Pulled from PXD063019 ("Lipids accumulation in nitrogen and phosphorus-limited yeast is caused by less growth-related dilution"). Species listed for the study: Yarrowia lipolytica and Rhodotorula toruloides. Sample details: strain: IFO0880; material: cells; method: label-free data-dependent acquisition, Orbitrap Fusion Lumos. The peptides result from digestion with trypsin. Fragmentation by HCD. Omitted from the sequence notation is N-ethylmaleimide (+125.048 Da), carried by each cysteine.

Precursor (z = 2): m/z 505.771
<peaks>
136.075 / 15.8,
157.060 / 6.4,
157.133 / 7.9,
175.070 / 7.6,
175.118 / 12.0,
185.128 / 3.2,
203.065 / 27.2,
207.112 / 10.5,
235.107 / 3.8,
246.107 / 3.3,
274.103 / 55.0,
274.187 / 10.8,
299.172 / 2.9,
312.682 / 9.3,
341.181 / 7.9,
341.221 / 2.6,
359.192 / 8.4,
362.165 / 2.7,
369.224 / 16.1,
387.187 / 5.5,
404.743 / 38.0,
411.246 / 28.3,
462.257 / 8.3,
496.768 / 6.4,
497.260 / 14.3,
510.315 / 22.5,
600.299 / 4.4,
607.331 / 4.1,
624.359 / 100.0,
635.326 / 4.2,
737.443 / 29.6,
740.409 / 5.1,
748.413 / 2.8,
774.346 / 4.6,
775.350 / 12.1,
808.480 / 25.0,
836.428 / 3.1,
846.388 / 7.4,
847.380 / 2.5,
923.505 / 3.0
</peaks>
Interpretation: DASLNHVVR (70%) or something unlisted (30%)
Measured neutral mass: 1009.527 Da
Peak identities: 624.359 [y5] | 274.103 [b3] | 737.443 [y6] | 510.315 [y4] | 369.224 [y6++] | 497.260 [prec-NH3++] | 175.118 [y1] | 274.187 [y2] | 312.682 [y5++] | 359.192 [a4] | 496.768 [prec-H2O++] | 387.187 [b4] | 607.331 [y5-NH3] | 246.107 [a3] | 836.428 [b8]